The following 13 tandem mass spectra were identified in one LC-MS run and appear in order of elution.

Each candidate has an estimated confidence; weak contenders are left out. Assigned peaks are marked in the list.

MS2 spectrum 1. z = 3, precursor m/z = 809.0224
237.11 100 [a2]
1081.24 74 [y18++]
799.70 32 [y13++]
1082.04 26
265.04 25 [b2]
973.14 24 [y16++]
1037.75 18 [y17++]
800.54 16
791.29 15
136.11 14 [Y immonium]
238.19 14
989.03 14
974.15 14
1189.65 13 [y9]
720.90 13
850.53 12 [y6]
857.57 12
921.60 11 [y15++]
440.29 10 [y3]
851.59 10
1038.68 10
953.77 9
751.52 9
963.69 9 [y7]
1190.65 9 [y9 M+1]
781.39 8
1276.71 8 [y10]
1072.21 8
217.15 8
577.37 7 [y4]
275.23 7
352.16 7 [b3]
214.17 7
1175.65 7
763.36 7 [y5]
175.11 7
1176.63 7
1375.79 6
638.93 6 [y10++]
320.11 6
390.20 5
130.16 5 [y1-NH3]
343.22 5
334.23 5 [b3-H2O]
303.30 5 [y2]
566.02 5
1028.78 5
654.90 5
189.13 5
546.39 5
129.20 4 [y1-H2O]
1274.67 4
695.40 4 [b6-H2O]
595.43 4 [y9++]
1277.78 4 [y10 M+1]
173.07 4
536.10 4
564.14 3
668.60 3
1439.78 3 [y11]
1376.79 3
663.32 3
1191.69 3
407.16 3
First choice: TYSECEDGTYSPEISWHHRK
Conf.: strong, 90%
Protein: Phosphatidylserine synthase 1 (PTDSS1, P48651); Position in protein: 415-434; Species: Homo sapiens

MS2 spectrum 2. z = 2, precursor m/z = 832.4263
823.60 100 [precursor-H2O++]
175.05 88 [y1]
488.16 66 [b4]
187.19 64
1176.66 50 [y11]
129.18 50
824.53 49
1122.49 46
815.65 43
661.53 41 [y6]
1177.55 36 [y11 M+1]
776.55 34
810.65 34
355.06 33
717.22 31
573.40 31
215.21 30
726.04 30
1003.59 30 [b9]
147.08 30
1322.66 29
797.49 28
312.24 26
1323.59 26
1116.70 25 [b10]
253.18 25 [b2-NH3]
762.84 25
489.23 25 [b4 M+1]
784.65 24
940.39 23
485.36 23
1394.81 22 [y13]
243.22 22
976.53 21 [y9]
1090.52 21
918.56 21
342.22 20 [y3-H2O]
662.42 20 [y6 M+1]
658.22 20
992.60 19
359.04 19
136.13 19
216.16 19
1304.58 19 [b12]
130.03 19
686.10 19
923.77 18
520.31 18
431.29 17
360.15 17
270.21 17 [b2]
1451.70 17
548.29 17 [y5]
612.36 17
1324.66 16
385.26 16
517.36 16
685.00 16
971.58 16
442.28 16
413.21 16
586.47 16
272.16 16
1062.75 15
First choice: LRCDTVVSEISTGQR
Conf.: strong, 90%
Protein: Probable arginine--tRNA ligase, mitochondrial (RARS2, Q5T160); Position in protein: 72-86; Species: Homo sapiens

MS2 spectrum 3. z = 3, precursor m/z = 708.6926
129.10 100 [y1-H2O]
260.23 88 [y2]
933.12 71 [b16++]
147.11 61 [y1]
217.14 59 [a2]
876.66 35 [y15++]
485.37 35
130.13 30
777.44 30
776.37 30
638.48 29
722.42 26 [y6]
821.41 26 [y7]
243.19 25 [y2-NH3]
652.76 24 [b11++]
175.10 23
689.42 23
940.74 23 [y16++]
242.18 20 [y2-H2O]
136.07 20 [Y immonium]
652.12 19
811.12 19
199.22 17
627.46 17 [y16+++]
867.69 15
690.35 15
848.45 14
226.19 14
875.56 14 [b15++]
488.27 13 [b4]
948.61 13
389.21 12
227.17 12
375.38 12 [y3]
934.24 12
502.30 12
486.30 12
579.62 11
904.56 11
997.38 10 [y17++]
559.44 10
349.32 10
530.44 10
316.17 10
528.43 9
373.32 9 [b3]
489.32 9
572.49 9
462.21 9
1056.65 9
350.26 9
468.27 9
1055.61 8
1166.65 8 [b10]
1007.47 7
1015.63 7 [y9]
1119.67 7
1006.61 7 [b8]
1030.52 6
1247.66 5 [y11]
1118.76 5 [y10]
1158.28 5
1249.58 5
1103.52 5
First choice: MLKDKFNECGHVLYADIK
Conf.: strong, 90%
Protein: Heterogeneous nuclear ribonucleoprotein M (HNRNPM, P52272); Position in protein: 668-685; Species: Homo sapiens

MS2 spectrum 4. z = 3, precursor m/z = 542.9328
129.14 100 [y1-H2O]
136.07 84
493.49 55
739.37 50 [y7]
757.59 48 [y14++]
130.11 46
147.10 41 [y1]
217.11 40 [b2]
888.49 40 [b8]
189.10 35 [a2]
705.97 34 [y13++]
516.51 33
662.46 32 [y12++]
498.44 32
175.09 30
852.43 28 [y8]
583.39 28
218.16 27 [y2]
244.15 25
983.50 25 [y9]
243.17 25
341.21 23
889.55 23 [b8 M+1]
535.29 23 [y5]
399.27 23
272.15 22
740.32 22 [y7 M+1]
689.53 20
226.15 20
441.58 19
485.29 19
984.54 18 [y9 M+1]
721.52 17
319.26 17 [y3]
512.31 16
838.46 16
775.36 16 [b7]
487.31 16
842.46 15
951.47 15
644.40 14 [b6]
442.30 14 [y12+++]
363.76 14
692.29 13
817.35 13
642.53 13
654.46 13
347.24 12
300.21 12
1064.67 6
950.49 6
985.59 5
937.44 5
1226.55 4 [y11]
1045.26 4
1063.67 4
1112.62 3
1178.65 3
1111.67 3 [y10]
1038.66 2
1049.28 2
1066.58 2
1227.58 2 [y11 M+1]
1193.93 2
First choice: ICSPDKMIGFSETAK
Conf.: strong, 90%
Protein: Vesicle-fusing ATPase (NSF, P46459); Position in protein: 567-581; Species: Homo sapiens

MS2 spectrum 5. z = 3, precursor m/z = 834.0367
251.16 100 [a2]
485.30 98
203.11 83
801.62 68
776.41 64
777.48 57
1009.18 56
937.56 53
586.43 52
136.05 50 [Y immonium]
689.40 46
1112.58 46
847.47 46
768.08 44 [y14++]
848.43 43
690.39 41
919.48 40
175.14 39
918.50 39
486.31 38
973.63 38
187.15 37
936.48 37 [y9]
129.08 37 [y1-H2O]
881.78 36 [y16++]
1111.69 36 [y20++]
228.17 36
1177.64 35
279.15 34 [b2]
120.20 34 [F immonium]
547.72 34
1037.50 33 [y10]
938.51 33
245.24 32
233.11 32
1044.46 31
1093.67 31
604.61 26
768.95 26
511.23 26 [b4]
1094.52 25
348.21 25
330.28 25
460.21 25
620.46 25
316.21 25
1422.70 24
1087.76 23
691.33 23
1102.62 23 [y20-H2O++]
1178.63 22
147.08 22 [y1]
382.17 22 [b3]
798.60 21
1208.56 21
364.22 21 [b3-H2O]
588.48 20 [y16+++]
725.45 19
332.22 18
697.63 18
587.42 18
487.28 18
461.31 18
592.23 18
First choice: FMCEVQVEGYNYTGMGNSTNKK
Conf.: strong, 90%
Protein: ATP-dependent RNA helicase A (DHX9, Q08211); Position in protein: 34-55; Species: Homo sapiens

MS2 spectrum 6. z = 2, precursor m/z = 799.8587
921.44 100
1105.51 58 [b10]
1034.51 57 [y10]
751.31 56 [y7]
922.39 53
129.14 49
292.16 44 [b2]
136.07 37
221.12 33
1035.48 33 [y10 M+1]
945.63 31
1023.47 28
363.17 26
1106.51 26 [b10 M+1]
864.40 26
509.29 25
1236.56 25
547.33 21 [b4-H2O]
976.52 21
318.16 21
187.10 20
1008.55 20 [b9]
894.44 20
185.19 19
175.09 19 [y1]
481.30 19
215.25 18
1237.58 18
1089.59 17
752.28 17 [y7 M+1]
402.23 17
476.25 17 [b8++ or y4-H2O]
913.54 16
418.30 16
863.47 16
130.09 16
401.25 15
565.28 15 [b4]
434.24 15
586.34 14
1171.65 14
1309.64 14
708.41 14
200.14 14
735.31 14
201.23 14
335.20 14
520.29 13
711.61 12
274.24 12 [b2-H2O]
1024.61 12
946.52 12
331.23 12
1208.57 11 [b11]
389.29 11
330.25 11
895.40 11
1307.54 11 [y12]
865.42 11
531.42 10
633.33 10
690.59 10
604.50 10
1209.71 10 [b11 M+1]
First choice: YKSWSVPCGPCSER
Conf.: strong, 90%
Protein: Vascular endothelial growth factor A, long form (VEGFA, P15692); Position in protein: 340-353; Species: Homo sapiens

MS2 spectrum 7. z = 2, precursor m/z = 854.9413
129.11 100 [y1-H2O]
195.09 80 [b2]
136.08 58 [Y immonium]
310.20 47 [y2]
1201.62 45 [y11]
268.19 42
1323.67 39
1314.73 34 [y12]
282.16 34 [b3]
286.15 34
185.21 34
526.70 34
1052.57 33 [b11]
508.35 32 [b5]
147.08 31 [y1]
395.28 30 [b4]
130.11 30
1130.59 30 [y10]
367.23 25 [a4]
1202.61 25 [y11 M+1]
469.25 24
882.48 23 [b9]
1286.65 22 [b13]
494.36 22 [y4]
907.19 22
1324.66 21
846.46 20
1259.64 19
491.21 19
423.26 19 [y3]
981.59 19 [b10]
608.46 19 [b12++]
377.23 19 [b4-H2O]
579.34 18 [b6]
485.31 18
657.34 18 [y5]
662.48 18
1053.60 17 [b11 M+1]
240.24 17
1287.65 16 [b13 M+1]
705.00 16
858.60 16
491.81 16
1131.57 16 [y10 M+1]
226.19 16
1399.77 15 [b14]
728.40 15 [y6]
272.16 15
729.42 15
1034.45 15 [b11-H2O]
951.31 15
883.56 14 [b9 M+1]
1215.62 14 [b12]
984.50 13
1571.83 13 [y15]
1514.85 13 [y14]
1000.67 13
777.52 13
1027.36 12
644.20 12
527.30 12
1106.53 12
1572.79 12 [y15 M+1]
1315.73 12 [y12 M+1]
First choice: HGSILACAEVAYALYK
Conf.: strong, 90%
Protein: Tubulin-specific chaperone D (TBCD, Q9BTW9); Position in protein: 619-634; Species: Homo sapiens

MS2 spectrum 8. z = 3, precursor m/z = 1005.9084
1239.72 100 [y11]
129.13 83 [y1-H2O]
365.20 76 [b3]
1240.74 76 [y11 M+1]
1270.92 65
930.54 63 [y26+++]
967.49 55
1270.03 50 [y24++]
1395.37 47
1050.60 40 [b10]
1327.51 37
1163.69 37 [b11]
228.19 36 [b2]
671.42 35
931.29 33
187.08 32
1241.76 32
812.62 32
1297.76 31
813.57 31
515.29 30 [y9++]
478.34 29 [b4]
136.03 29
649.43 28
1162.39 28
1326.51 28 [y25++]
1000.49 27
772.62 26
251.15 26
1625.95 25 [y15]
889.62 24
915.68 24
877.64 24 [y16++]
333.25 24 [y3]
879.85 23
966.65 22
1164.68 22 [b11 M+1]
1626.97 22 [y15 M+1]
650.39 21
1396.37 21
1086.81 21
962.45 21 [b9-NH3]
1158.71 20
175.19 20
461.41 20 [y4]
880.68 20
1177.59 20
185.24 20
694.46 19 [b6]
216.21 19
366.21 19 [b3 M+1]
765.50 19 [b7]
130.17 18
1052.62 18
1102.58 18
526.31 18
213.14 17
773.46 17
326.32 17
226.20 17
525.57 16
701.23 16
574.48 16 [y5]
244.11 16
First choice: VQHITDATLAIVKGETVPLDVLQIKGEK
Conf.: very strong, 98%
Mass error: +0.6 ppm; Bond coverage: 14 of 27; Protein: Acylglycerol kinase, mitochondrial (AGK, Q53H12); Position in protein: 172-199; Species: Homo sapiens

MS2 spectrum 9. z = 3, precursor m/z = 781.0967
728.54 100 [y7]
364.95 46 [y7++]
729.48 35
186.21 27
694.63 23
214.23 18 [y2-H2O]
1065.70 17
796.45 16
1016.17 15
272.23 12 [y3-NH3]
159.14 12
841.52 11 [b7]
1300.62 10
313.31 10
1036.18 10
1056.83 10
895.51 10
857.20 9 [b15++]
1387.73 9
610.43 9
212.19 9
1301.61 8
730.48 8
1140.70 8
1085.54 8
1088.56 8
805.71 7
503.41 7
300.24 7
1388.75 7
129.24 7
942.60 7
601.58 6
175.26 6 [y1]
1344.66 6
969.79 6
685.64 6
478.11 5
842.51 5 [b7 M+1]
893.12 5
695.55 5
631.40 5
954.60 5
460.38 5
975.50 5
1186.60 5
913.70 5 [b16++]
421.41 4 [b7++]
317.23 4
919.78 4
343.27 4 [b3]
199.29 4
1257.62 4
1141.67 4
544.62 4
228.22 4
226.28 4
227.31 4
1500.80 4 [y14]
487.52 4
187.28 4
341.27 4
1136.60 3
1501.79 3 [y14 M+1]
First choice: TLQQVDRM[Oxidation]LAEVGRVLQVGGR
Conf.: strong, 90%
Mass error: -0.6 ppm; Bond coverage: 6 of 20; Protein: eEF1A lysine and N-terminal methyltransferase (METTL13, Q8N6R0); Position in protein: 135-155; Species: Homo sapiens

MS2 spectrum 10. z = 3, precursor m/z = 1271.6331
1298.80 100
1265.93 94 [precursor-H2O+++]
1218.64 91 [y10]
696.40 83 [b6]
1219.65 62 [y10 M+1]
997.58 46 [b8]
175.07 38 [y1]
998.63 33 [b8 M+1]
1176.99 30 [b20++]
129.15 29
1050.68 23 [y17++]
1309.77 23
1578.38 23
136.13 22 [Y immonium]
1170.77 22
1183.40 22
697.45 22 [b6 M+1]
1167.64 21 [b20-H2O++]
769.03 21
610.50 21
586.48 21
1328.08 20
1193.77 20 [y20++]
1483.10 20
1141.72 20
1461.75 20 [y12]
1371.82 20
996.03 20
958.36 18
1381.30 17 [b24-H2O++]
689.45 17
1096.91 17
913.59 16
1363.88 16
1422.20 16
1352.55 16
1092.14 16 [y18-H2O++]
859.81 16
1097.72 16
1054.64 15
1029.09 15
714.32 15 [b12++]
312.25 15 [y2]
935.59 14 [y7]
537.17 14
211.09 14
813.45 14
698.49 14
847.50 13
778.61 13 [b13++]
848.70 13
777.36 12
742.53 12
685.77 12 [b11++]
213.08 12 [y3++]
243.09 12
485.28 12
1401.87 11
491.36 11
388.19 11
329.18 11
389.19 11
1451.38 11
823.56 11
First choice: RVLIVDWDVHHGQGTQFTFDQDPSVLYFSIHR
Conf.: strong, 90%
Mass error: -2.2 ppm; Bond coverage: 12 of 31; Protein: Protein deacetylase HDAC6 (HDAC6, Q9UBN7); Position in protein: 246-277; Species: Homo sapiens

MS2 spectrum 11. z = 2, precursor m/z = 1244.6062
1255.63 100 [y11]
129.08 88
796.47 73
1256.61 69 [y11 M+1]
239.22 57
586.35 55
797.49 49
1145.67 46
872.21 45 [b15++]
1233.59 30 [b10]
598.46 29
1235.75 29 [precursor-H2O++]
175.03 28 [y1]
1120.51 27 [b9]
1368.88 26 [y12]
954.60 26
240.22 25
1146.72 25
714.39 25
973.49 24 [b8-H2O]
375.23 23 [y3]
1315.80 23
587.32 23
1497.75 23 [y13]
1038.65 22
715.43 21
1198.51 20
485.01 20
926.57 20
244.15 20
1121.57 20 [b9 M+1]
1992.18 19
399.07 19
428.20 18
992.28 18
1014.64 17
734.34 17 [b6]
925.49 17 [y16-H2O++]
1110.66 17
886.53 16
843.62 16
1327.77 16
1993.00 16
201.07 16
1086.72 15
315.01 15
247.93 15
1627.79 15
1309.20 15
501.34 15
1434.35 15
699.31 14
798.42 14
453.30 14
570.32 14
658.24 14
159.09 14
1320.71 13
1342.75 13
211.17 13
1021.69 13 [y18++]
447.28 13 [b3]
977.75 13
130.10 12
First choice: WMEACLKEELPSPVELEESLR
Conf.: strong, 90%
Protein: Ras GTPase-activating-like protein IQGAP3 (IQGAP3, Q86VI3); Position in protein: 43-63; Species: Homo sapiens

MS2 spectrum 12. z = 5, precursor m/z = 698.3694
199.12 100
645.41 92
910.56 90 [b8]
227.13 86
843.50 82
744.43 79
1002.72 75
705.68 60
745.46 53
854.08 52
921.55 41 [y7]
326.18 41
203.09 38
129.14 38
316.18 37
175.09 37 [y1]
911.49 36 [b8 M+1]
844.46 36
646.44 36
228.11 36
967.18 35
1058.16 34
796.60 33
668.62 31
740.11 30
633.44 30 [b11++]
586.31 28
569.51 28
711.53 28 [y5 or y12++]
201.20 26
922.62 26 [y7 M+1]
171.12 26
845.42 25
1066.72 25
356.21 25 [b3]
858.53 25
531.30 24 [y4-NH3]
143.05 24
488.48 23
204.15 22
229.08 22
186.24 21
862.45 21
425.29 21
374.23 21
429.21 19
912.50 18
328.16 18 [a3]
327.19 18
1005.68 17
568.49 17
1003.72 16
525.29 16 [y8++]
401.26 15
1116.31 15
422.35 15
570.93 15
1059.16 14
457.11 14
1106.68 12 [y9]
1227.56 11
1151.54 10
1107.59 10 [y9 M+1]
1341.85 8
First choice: AHFRGEVLPEEITEESLEESVGKPLYLIFR
Conf.: strong, 90%
Mass error: +2.0 ppm; Bond coverage: 7 of 29; Protein: Integrator complex subunit 3 (INTS3, Q68E01); Position in protein: 629-658; Species: Homo sapiens

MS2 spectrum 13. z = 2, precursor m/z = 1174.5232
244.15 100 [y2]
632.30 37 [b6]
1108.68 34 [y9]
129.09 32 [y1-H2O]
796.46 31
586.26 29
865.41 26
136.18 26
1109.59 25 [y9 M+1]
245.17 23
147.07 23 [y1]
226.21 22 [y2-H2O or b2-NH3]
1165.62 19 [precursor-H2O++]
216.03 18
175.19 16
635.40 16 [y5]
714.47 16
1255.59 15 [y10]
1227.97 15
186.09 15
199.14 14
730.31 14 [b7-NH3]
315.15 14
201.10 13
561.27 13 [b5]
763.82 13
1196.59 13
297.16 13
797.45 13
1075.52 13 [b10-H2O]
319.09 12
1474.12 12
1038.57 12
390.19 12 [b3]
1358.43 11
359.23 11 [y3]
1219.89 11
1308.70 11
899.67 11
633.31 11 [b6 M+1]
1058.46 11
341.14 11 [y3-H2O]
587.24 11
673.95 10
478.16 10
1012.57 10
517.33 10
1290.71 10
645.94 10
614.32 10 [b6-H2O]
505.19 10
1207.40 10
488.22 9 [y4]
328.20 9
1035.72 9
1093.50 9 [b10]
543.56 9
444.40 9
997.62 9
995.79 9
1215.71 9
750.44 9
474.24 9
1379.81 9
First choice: [Gln->pyro-Glu]-QMFGNADMNTFPTFKFEDPK
Conf.: very strong, 99%
Mass error: +1.2 ppm; Bond coverage: 10 of 19; Protein: ATP synthase peripheral stalk subunit F6, mitochondrial (ATP5PF, P18859); Position in protein: 80-99; Species: Homo sapiens

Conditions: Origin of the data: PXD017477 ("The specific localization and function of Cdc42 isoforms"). Sample from Homo sapiens. The study asks whether the two splice isoforms of CDC42, the ubiquitous (CDC42u) and the brain isoform (CDC42b), bind different partners. GFP-tagged constitutively active forms of each isoform, and a GFP-only control, were expressed in HEK cells and pulled down with GFP-Trap beads. Co-precipitated proteins were identified by LC-MS/MS with 4 replicates per condition. Experimental condition: strain: HEK; material: cell lysate; extract: GFP-Trap immunoprecipitation, on-bead trypsin/LysC digest; time: 2 days after transfection. The protease used was trypsin. Fragmentation: HCD; instrument: Orbitrap Fusion. Fragments were measured at unit resolution, so match them within 0.5 m/z.